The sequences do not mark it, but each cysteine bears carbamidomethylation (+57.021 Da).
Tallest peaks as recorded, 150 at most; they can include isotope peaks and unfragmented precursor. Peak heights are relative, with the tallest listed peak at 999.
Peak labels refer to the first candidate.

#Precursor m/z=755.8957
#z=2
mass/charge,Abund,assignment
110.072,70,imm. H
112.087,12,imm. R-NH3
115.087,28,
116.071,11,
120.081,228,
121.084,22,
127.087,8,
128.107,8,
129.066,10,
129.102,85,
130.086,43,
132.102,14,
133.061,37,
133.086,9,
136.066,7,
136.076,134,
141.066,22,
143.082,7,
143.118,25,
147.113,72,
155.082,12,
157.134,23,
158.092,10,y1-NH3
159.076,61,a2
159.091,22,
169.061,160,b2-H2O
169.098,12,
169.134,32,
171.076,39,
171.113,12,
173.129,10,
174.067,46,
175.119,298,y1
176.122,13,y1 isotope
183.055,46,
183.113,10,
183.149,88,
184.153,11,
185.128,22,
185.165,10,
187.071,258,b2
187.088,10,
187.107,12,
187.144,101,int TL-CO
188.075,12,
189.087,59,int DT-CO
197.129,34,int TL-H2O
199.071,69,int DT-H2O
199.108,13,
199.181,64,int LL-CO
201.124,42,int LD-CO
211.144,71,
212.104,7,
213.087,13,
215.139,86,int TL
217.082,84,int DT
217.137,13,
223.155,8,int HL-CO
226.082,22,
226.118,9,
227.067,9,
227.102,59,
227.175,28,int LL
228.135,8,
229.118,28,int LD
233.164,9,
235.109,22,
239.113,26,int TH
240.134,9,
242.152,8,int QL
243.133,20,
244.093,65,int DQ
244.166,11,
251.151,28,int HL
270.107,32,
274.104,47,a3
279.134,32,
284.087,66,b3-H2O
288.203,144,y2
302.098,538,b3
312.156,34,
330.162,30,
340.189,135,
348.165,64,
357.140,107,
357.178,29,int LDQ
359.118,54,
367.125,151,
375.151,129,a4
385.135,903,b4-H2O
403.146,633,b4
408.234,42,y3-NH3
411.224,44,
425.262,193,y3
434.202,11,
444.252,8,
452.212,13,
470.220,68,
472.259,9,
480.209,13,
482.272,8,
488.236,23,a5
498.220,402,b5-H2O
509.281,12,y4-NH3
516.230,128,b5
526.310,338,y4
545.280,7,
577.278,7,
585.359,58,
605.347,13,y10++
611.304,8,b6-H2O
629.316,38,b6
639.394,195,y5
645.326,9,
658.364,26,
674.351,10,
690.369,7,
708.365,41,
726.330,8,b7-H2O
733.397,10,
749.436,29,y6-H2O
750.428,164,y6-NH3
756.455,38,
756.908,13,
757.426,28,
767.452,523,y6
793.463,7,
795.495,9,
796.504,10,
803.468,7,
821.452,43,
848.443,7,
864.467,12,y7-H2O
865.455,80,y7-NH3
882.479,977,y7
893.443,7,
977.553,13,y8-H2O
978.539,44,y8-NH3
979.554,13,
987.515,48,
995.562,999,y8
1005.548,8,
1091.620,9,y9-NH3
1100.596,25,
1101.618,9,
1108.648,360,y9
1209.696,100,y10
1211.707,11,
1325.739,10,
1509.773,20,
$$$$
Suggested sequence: (fo)-SADTLLDQLTHLR (confidence 90%)
Modified residues: formylation on the N-terminus | Precursor error: -1.2 ppm | Intensity explained: 76% | Backbone bonds with an ion: 11 of 12 | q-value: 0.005 | Residues whose order the peaks leave open: S1-A2

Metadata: Species in the dataset: Spodoptera frugiperda and Trichoplusia ni. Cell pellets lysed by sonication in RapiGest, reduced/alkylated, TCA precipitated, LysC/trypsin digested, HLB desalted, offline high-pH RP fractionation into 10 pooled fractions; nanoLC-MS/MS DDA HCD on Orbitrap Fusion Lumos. Sample details: strain: Sf21; material: cells; extract: tryptic peptides, high pH reversed-phase prefractionated; method: MaxQuant Andromeda peak list, HCD FTMS. Digestion of the proteins employed trypsin. Processing: isotope clusters collapsed and converted to charge 1; other peaks left as measured.